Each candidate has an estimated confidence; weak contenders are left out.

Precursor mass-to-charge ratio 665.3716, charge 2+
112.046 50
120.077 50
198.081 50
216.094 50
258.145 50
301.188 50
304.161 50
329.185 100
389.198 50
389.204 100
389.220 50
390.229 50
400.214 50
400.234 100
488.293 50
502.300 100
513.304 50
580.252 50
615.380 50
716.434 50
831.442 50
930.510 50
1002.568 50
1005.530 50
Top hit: (+43.01)-TAIAVDTILNQK, 0.85; or another sequence or form, 0.15
Modifications: carbamylation on the N-terminus
Chemical formula: C57H100N16O20
Mass error: -1.0 ppm
Bond coverage: 8 of 11
Source protein: ATP synthase subunit alpha, chloroplastic (atpA, P26526)
Observed mass: 1328.729 Da
Residues the ladder does not order: T1-A2, N10-K12
Peaks accounted for:
b2 216.09
y2-NH3 258.15
a3 301.19
b3 329.19
y3 389.22
b4 400.21
y4 502.30
y5 615.38
y6 716.43
y7 831.44
y8 930.51

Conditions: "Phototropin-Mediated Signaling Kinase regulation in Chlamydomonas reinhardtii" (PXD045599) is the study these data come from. This sample is of Chlamydomonas reinhardtii origin. Proteolysis: trypsin. Spectra from TripleTOF 5600.